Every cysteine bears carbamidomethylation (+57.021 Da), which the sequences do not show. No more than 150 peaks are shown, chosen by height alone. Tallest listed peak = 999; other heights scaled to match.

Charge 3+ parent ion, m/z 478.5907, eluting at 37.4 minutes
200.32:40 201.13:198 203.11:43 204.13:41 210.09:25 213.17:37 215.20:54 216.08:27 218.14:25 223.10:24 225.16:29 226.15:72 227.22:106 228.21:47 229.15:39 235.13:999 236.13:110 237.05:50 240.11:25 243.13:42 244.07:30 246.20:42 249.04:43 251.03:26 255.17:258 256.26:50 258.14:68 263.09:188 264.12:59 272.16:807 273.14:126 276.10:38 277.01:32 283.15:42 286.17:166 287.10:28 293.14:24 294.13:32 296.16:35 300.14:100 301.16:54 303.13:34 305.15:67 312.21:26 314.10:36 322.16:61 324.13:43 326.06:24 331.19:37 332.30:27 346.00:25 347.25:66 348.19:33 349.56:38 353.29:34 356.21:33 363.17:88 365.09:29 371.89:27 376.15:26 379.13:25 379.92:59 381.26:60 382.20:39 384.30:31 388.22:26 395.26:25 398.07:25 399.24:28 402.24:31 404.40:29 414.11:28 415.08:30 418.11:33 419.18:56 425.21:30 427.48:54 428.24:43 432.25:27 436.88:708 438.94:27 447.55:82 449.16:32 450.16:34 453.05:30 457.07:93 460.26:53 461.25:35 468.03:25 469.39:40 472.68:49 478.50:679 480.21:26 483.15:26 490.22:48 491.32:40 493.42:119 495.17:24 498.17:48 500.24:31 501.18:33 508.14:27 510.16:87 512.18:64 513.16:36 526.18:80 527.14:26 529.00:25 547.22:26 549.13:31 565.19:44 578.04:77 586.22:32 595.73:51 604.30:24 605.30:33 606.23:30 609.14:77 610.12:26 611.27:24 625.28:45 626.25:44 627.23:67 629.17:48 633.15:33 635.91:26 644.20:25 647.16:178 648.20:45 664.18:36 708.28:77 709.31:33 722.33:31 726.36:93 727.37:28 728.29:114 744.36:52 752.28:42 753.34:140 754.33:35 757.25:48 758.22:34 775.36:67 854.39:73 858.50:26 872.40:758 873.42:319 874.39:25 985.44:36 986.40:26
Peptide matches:
#1 YVWIPQHYTVK 99%
Molecular formula: C71H100N16O16
Error: -0.0 ppm
Matched intensity: 32%
Backbone bonds with an ion: 7 of 10
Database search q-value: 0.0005
Peak labels:
235.13 a2+
263.09 b2+
347.25 y3+
436.88 y7++
449.16 b3+
493.42 y8++
510.16 y4+
647.16 y5+
648.20 y5+ M+1
775.36 y6+
872.40 y7+
873.42 y7+ M+1
985.44 y8+
986.40 y8+ M+1

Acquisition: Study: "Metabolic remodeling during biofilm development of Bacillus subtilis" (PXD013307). Species sampled: Bacillus subtilis subsp. subtilis NCIB 3610 = ATCC 6051 = DSM 10. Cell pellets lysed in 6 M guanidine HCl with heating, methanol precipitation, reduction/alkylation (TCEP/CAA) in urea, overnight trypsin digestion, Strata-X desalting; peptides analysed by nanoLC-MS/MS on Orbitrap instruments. Experimental condition: strain: NCIB 3610; material: pellicle biofilm cells; time: 32 h. Enzyme: trypsin. Precursor fragmentation: HCD. Low-resolution MS/MS; allow 0.5 m/z on fragment masses.